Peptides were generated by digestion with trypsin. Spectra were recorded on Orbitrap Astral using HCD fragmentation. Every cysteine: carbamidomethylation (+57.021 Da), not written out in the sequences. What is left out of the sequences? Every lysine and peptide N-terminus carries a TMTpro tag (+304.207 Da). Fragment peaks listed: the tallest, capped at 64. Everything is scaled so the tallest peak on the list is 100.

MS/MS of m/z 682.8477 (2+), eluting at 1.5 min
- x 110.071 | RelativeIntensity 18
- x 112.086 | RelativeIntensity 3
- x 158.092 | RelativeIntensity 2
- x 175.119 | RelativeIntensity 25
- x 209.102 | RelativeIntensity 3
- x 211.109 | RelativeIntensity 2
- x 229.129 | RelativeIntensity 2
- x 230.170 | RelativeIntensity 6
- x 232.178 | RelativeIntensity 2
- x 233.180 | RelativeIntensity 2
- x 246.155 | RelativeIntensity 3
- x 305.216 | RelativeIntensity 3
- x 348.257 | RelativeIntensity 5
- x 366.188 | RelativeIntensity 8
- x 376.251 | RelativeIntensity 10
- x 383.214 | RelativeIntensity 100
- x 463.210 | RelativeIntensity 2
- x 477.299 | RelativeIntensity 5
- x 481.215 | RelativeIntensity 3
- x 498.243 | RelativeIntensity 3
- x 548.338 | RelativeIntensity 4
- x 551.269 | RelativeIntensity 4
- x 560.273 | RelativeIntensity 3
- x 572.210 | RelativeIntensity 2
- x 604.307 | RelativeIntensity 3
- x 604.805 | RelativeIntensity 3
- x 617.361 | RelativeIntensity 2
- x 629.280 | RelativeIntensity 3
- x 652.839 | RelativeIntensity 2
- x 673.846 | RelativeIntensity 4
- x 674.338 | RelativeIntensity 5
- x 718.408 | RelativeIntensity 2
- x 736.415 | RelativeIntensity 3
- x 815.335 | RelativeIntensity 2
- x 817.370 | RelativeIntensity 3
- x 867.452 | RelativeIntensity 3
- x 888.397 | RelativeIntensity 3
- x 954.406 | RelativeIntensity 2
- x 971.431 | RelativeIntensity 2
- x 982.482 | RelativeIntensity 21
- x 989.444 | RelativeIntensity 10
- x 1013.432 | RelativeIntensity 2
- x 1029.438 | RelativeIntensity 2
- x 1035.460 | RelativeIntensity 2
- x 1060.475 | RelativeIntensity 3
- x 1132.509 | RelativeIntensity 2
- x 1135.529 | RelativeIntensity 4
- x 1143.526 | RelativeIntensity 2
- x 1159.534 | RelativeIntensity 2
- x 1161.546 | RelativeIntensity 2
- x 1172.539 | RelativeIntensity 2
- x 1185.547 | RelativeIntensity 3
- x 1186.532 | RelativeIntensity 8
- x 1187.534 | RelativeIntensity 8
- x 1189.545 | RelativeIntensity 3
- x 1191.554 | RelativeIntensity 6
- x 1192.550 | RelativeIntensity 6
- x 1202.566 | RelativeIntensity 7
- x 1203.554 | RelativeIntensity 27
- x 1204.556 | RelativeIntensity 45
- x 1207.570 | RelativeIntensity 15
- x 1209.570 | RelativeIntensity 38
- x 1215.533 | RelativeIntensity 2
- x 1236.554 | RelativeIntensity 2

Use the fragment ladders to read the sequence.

In neutral form, the 2+ precursor at m/z 682.8477 has a mass of 1363.681 Da.

For the y series, read from the C-terminus and start from water plus a proton (19.018):
y1 175.119: +156.101 = R
y2 246.155: +71.036 = A
y3 383.214: +137.059 = H
y4 498.243: +115.029 = D
y5 629.280: +131.037 = M
y7 817.370: +188.090 = perhaps S + T (order unknown)
y8 888.397: +71.027 = A
y9 989.444: +101.047 = T
Step from the final y ion to the whole peptide (MH+): 375.24 = A with the terminal +304.21

For the b series, read from the N-terminus and start from a proton (1.007):
b1 376.251: +375.244 = A with the terminal +304.21
b2 477.299: +101.048 = T
b3 548.338: +71.039 = A
b5 736.415: +188.077 = perhaps G + M, or S + T (order unknown)
b6 867.452: +131.037 = M
b7 982.482: +115.030 = D
Step from the last b ion to MH+ less water: 364.20 = an unassigned stretch

These steps get as far as ATA[gap 188.077]MDHAR, leaving the gaps open.

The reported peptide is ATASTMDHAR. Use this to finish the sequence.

The gap of 188.077 is ST, calculated 188.080.
Peptide mass: 1363.684 Da (calculated).

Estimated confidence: firm, 99%
Fragment assignments:
  175.119 y1 +R
  246.155 y2 +A
  383.214 y3 +H
  498.243 y4 +D
  629.280 y5 +M
  817.370 y7 +ST
  888.397 y8 +A
  989.444 y9 +T
  376.251 b1 +A
  477.299 b2 +T
  548.338 b3 +A
  736.415 b5 +ST
  867.452 b6 +M
  982.482 b7 +D
  560.273 b8^2 +H
  158.092 y1-NH3
  229.129 y2-NH3
  366.188 y3-NH3
  481.215 y4-NH3
  971.431 y9-H2O
  617.361 b4-H2O
  718.408 b5-H2O
  551.269 b8-H2O^2
  348.257 a1
  673.846 precursor-H2O^2
  674.338 precursor-NH3^2
  209.102 internal HA
  110.071 imm(H)
  112.086 imm(R-NH3)
  305.216 tag ion